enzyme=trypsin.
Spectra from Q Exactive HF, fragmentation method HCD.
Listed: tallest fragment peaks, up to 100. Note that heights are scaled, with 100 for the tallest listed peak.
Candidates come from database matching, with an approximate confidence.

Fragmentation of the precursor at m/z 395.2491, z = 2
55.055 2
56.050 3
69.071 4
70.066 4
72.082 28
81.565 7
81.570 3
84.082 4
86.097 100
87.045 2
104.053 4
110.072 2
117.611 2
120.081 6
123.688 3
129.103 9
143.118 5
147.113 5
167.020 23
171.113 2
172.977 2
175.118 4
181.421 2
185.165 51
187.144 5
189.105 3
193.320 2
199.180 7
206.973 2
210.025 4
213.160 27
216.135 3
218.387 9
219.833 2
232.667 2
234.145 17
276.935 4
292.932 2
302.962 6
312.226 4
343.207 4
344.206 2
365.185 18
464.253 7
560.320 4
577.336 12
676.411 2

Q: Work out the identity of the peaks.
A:
y1 +K	147.113
y2 +S	234.145
y3 +M	365.185
y4 +V	464.253
y5 +I	577.336
y6 +V	676.411
b2 +IV	213.160
y1-H2O	129.103
y2-H2O	216.135
a2	185.165
internal-VIV	312.226
immonium V	72.082
immonium K-NH3	84.082
immonium L/I	86.097
immonium M	104.053

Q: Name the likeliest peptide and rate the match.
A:
1. IVIVMSK (confidence 0.95)
2. LVLVMSK (confidence 0.05)
Leucine and isoleucine cannot be told apart here.

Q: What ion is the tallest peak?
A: m/z 86.097, ion immonium L/I, the immonium ion of leucine or isoleucine.

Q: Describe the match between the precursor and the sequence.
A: Expected m/z 395.2488; deviation +0.8 ppm.

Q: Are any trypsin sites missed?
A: There are none.